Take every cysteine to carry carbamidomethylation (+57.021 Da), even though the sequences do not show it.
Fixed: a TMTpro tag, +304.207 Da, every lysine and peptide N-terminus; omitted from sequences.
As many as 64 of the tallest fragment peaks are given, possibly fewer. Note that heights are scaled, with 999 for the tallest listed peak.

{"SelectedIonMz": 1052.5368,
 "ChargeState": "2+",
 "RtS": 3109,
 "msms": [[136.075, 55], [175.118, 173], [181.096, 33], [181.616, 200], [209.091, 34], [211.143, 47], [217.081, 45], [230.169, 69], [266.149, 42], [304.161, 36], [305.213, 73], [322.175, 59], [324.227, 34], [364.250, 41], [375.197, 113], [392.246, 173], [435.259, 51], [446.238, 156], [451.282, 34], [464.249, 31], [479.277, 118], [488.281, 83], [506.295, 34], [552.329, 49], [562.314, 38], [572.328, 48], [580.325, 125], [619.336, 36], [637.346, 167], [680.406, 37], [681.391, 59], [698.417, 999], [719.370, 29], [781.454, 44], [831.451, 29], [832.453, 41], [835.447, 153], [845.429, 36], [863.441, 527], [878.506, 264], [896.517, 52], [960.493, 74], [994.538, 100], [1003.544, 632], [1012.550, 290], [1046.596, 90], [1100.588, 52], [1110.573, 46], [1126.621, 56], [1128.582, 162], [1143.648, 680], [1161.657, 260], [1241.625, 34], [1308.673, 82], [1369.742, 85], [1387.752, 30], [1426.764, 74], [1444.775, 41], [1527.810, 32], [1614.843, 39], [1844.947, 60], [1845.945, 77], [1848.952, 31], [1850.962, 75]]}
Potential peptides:
- SSTGPEPPAPT(ph)PLLAER [99%]
Molecular formula: C83[13C]7H148N21[15N]2O32P; Precursor error: +0.8 ppm; Bonds covered: 12 of 16; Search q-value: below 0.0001; Species: Homo sapiens; Neutral mass: 2103.059 Da; Residues the ladder does not order: P5-E6, P8-A9, P10-T11, P12-L13
Fragment assignments: y1+ (175.118), PL internal (211.143), PPA internal (266.149), y2+ (304.161), intact tag (305.213), PLL internal (324.227), a1+ (364.250), y3+ (375.197), b1+ (392.246), a2+ (451.282), b2+ (479.277), y4+ (488.281), a3+ (552.329), b3-H2O+ (562.314), y11-H3PO4++ (572.328), b3+ (580.325), b4-H2O+ (619.336), b4+ (637.346), y6-H2O+ (680.406), y6-NH3+ (681.391), y6+ (698.417), y7-H3PO4+ (781.454), a6+ (835.447), b6-H2O+ (845.429), b6+ (863.441), y8-H3PO4+ (878.506), b7+ (960.493), p-H3PO4++ (1003.544), y10-H3PO4+ (1046.596), a9+ (1100.588), b9-H2O+ (1110.573), b9+ (1128.582), y11-H3PO4+ (1143.648), y11+ (1241.625), b11-H3PO4+ (1308.673), y13-H3PO4+ (1369.742), y14-H3PO4+ (1426.764), y15-H3PO4+ (1527.810), y16-H3PO4+ (1614.843)

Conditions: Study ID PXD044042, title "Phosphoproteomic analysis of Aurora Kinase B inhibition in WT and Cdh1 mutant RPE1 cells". The sample was prepared from Homo sapiens. Sample details: strain: RPE1; material: cells; tmt mix: wild type and Cdh1 mutant, barasertib and untreated. The peptides come from proteins digested with trypsin. Acquired on Orbitrap Eclipse with HCD.